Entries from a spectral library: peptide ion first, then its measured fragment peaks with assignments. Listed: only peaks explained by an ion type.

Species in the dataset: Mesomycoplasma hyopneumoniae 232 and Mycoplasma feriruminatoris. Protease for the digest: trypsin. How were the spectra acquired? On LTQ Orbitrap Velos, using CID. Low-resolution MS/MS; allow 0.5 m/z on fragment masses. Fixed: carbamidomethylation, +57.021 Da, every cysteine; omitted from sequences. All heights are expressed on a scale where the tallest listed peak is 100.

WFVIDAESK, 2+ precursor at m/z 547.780
BEGIN PEAKS
234.11[13] y2
306.15[37] a2
317.18[8] b2-NH3
334.15[35] b2
345.26[3] y3-H2O
363.22[7] y3
433.25[18] b3
434.27[18] y4
435.28[2] y4 M+1
518.32[3] a4
644.38[12] y6-H2O
661.25[2] b5
662.39[55] y6
663.39[13] y6 M+1
715.37[8] b6-NH3
716.44[2] b6-NH3 M+1
761.47[100] y7
762.45[30] y7 M+1
844.42[5] b7-NH3
861.49[2] b7
908.51[12] y8
909.61[4] y8 M+1
END PEAKS
Assignment confidence: 0.99

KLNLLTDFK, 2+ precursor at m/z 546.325
BEGIN PEAKS
276.20[10] y2-H2O
294.13[67] y2
339.22[4] b3-NH3
409.19[4] y3
452.26[5] b4-NH3
469.40[4] b4
492.40[3] y4-H2O
510.38[20] y4
511.23[5] y4 M+1
565.29[22] b5-NH3
566.31[5] b5-NH3 M+1
582.46[5] b5
623.30[15] y5
683.57[3] b6
736.37[8] y6
780.47[10] b7-H2O
781.45[11] b7-NH3
782.51[5] b7-NH3 M+1
798.49[100] b7
799.47[34] b7 M+1
850.51[29] y7
851.48[10] y7 M+1
928.54[3] b8-NH3
945.62[10] b8
963.67[26] y8
964.58[11] y8 M+1
END PEAKS
Assignment confidence: 0.99

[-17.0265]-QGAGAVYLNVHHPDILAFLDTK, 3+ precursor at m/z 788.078
BEGIN PEAKS
248.18[4] y2
297.11[14] b4
340.15[5] a5
368.14[20] b5
369.21[3] b5 M+1
467.23[10] b6
567.00[4] y10^2
623.41[3] y5
630.35[4] b7
635.61[5] y11^2
694.42[5] y6
722.07[5] b14^2
726.34[2] b8-NH3
807.60[3] y7
810.75[8] y14^2
867.31[32] y15^2
870.42[3] b17^2
920.68[3] y8
940.23[9] y16-NH3^2
944.21[5] b18^2
948.81[100] y16^2
956.61[3] b10
998.35[40] y17^2
1035.68[3] y9
1058.38[22] b20^2
1132.71[15] y10
1133.73[10] y10 M+1
1269.76[5] y11
1270.80[4] y11 M+1
1406.89[2] y12
END PEAKS
Assignment confidence: 0.99

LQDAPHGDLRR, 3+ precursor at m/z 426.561
BEGIN PEAKS
222.68[9] y3^2
225.08[3] b2-NH3
242.10[6] b2
388.96[2] y10^3
444.28[1] y3
461.33[19] y8^2
510.00[3] y9-H2O^2
518.92[100] y9^2
582.92[17] y10^2
834.36[2] b8
END PEAKS
Assignment confidence: 0.99

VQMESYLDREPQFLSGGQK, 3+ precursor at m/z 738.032
BEGIN PEAKS
476.27[4] y5
481.45[3] y9^2
589.45[3] y6
624.06[5] y11^2
681.57[9] y12^2
819.70[10] y14^2
863.18[20] y15^2
927.70[22] y16^2
949.44[3] b8-NH3
961.58[4] y9
993.25[100] y17^2
1033.47[3] b18^2
1251.71[3] b10
END PEAKS
Assignment confidence: 0.99

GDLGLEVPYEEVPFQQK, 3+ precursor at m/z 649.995
BEGIN PEAKS
324.27[35] y5^2
385.36[15] y3-H2O
386.20[20] y3-NH3
403.26[7] y3
456.30[14] b5
537.42[11] b10^2
550.34[14] y4
567.37[10] b6-H2O
585.25[48] b6
586.43[11] b6 M+1
647.40[18] y5
666.47[9] b7-H2O
682.62[100] y11^2
684.41[61] b7
685.46[20] b7 M+1
746.77[30] y12^2
803.80[7] y13^2
832.23[15] y14^2
875.56[10] y7
901.85[11] b16^2
1004.60[11] y8
1073.62[7] b10
1202.65[42] b11
1203.61[29] b11 M+1
1301.72[15] b12
1302.77[12] b12 M+1
END PEAKS
Assignment confidence: 0.99